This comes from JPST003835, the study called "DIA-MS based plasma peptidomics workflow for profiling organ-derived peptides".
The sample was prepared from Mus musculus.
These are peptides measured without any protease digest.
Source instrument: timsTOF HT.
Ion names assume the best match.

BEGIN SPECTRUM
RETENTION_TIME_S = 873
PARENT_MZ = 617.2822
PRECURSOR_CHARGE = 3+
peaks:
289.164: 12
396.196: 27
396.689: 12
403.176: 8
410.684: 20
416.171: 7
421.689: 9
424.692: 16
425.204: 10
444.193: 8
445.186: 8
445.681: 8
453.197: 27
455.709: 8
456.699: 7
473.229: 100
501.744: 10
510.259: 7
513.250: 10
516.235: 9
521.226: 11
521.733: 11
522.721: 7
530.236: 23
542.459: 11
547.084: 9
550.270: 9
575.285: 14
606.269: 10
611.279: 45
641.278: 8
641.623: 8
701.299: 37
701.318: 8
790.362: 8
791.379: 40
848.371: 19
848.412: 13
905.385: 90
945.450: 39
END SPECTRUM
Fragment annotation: y3 +RGG = 289.164, y5 +NF = 550.270, y8 +PGS = 791.379, y8 2+ = 396.196, y9 +G = 848.412, y10 +P = 945.450, y10 2+ = 473.229, y11 2+ +G = 501.744, y12 2+ +F = 575.285, b6 = 530.236, b8 +GN = 701.299, b9 +F = 848.371, b9 2+ = 424.692, b10 +G = 905.385, b10 2+ = 453.197, b9-NH3 2+ = 416.171, b10-H2O 2+ = 444.193, b12-H2O 2+ = 521.226, b12-NH3 2+ = 521.733, parent-H2O 3+ = 611.279
Proposed sequence: DSRGGGGNFGPGPGSNFRGG - 0.90
Mods: none; Formula: C76H112N28O27; Backbone bonds with an ion: 8 of 19; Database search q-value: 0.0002; From protein: Heterogeneous nuclear ribonucleoproteins A2/B1 (Hnrnpa2b1, O88569); Measured neutral mass: 1848.825 Da